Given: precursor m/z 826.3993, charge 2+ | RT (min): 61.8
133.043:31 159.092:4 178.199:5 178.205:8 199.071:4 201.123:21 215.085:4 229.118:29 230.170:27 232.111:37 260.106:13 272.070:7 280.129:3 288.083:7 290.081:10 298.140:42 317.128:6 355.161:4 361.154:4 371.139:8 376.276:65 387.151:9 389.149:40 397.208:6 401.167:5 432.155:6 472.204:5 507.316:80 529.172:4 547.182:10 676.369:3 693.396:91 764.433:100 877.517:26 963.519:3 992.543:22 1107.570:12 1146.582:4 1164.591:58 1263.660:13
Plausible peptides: {"VEC(+57.02)VGDDIAWMK(+229.16)": 0.90}
Modified residues: carbamidomethylation on C3 and a TMT 6/10/11-plex tag on K12 | Molecular formula: C69[13C]4H115N16[15N]O22S2 | Calculated monoisotopic mass: 1650.7949 Da | Mass error: -6.5 ppm | Share of listed intensity explained: 88% | Cleavages seen: 10 of 11 | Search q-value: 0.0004 | Source protein: Phosphoenolpyruvate carboxykinase, cytosolic [GTP] (Pck1, Q9Z2V4) | Observed mass: 1650.784 Da
Ions assigned:
133.043: imm C(cam)
159.092: imm W
201.123: a2
229.118: b2
230.170: whole tag
232.111: int. C(+57.02)V-CO
260.106: int. C(+57.02)V
272.070: int. EC(+57.02)-H2O
288.083: int. GDD
290.081: int. EC(+57.02)
317.128: int. C(+57.02)VG
361.154: a3
371.139: b3-H2O
376.276: y1
387.151: int. VGDD
389.149: b3
401.167: int. GDDI
432.155: int. C(+57.02)VGD
507.316: y2
676.369: y3-NH3
693.396: y3
764.433: y4
877.517: y5
992.543: y6
1107.570: y7
1146.582: y8-H2O
1164.591: y8
1263.660: y9

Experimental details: The sample analysed here came from Mus musculus. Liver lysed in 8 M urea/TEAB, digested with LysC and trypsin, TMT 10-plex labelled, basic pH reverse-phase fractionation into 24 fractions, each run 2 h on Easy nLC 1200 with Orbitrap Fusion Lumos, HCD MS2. Sample conditions: run type: fraction series; material: liver; genotype: Hlcs floxed; time: 24 h fasted; tmt mix: eGFP-injected control and iCre-injected Hlcs liver knockout; fraction: 19. Digested with trypsin. Fragmentation by HCD; spectra measured on Orbitrap Fusion Lumos.